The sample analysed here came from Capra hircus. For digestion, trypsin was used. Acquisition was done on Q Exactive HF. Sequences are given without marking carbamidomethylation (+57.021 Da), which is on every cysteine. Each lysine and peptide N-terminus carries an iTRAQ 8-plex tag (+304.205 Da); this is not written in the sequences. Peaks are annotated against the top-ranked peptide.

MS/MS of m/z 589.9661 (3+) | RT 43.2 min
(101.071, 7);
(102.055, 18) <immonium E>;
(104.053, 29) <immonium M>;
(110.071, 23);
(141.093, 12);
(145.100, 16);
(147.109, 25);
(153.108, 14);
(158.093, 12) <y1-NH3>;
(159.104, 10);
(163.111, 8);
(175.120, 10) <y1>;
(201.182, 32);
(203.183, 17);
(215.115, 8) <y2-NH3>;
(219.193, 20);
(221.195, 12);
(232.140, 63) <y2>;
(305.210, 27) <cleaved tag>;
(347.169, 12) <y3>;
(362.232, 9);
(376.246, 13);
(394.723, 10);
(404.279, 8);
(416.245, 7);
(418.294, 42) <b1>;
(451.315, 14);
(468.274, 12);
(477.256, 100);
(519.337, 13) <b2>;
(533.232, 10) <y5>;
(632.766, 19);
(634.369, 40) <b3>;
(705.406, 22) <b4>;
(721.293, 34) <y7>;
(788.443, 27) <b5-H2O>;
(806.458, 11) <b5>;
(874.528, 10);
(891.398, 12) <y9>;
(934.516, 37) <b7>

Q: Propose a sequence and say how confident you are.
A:
- ITDATAGLMGGEDGR, probability 99%

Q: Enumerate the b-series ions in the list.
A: b1, b2, b3, b4, b5 and b7.

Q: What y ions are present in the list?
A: y1, y2, y3, y5, y7 and y9.